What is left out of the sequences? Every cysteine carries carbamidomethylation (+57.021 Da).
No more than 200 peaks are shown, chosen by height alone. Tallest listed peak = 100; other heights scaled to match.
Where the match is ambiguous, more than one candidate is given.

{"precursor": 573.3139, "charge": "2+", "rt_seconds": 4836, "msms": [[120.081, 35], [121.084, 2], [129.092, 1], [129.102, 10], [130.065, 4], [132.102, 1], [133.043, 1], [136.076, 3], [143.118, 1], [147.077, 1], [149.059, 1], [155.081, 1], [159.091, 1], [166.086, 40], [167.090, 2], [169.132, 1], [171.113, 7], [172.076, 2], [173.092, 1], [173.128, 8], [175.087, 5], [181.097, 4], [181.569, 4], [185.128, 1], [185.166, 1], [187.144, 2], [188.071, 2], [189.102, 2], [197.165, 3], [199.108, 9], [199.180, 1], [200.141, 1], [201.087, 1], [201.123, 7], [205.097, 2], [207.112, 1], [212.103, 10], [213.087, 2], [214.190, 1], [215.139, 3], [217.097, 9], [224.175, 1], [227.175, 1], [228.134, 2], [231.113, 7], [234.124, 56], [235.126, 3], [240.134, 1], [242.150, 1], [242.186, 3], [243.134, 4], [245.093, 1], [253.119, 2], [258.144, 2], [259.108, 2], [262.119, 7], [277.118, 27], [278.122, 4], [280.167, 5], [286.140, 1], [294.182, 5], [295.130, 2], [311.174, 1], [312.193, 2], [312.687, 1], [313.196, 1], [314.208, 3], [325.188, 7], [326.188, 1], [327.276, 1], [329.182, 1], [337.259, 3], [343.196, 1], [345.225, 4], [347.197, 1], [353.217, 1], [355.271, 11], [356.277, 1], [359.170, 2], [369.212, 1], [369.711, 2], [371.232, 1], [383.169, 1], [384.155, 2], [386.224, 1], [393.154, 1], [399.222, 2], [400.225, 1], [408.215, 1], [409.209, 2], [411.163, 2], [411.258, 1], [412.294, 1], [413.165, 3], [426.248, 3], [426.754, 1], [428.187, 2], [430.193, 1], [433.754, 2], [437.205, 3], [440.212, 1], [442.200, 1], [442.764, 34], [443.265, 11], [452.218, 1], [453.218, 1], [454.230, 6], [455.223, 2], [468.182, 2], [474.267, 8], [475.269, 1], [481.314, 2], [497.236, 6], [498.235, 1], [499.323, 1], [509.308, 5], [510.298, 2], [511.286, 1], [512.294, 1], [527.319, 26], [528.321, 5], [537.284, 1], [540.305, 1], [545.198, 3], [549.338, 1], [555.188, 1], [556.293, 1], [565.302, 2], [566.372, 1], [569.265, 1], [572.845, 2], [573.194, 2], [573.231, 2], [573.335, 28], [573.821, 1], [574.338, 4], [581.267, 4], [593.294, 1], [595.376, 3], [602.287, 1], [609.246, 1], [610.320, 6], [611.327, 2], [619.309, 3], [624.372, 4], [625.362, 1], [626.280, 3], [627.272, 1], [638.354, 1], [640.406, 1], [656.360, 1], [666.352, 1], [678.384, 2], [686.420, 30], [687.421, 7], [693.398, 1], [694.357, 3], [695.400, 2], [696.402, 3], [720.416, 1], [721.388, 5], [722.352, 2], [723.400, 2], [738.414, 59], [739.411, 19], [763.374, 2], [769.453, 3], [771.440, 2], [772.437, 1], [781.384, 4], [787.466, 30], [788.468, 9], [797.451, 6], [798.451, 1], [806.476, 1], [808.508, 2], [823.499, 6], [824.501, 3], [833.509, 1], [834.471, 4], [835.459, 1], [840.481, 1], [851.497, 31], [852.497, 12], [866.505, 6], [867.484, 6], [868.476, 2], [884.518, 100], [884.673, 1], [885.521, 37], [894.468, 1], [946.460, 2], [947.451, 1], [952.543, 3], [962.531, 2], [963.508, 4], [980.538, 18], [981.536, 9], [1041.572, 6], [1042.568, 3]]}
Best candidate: KLIGDPNLEF (very high, 99%)
Modifications: none; Formula: C53H84N12O16; Monoisotopic mass: 1144.6128 Da; Precursor error: +0.4 ppm; Explained intensity: 36%; Bonds covered: 8 of 9; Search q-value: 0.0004; From protein: GTP-binding nuclear protein Ran (RAN, P62826); Peptide ends: one end was not made by the enzyme; Stretches of unproven order: K1-L2
Fragment assignments: 166.086 is y1; 295.130 is y2; 408.215 is y3; 619.309 is y5; 242.186 is b2; 355.271 is b3; 412.294 is b4; 527.319 is b5; 624.372 is b6; 312.687 is b6++; 738.414 is b7; 369.711 is b7++; 851.497 is b8; 426.248 is b8++; 980.538 is b9; 277.118 is y2-H2O; 602.287 is y5-NH3; 224.175 is b2-H2O; 337.259 is b3-H2O; 509.308 is b5-H2O; 510.298 is b5-NH3; 721.388 is b7-NH3; 834.471 is b8-NH3; 962.531 is b9-H2O; 963.508 is b9-NH3; 214.190 is a2; 327.276 is a3; 499.323 is a5; 823.499 is a8; 952.543 is a9; 286.140 is int IGD; 325.188 is int PNL; 399.222 is int LIGD; 440.212 is int DPNL; 454.230 is int PNLE; 120.081 is imm F; 121.084 is imm F M+1; 167.090 is y1 M+1; 278.122 is y2-H2O M+1; 326.188 is int PNL M+1; 356.277 is b3 M+1; 400.225 is int LIGD M+1; 426.754 is b8++ M+1; 528.321 is b5 M+1; 739.411 is b7 M+1; 824.501 is a8 M+1; 852.497 is b8 M+1; 981.536 is b9 M+1

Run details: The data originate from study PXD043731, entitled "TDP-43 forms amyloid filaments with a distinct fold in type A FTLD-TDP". Biological source: Homo sapiens. Proteins were cut into peptides with chymotrypsin. MS2 spectra: HCD, acquired on Orbitrap Eclipse.